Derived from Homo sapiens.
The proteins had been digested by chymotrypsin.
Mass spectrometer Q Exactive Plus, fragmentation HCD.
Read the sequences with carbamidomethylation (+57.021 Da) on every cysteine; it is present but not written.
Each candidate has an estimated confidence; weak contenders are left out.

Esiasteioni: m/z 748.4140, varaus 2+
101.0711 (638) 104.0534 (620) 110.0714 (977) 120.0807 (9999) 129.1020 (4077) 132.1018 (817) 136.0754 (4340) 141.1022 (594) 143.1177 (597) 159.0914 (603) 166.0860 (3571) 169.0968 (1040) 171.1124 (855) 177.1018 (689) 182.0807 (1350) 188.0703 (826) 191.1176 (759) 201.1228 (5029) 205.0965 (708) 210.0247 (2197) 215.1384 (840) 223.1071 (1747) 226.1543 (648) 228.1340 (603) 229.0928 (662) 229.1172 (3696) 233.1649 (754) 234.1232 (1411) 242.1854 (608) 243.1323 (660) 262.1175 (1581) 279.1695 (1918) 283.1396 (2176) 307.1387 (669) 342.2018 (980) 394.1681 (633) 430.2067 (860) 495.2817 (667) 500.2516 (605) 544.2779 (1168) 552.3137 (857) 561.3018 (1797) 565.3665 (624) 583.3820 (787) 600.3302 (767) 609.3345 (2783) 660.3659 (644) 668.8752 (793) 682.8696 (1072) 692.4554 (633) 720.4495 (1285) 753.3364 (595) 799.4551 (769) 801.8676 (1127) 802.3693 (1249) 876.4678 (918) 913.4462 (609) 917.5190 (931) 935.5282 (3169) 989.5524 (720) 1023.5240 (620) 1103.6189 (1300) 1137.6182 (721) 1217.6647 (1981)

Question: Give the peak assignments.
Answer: y1 = 132.10, y2 = 279.17, y5 = 561.30, y9 = 913.45, b2 = 229.12, b3 = 342.20, b5 = 583.38, b9 = 935.53, b11 = 1103.62, b11 2+ = 552.31, b12 = 1217.66, b12 2+ = 609.33, b13 2+ = 682.87, y5-NH3 = 544.28, b5-H2O = 565.37, b9-H2O = 917.52, b12-H2O 2+ = 600.33, a2 = 201.12, internal-PA-CO = 141.10, internal-PA = 169.10, internal-NF-CO = 234.12, internal-IK = 242.19, internal-NF = 262.12, internal-PAN = 283.14, internal-PANF = 430.21, immonium H = 110.07, immonium F = 120.08

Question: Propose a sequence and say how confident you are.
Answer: DIIKLHGGTPANFL [0.99]

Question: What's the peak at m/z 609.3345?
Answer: m/z 609.3345 is assigned as b12 2+, that is, the first 12 residues (DIIKLHGGTPAN), charge 2+.

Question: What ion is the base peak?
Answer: At m/z 120.0807: immonium F, corresponding to the immonium ion of phenylalanine.

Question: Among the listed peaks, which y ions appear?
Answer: y1, y2, y5 and y9.

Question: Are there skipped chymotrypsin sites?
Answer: No cut occurred after L5 and F13, so the count is 2.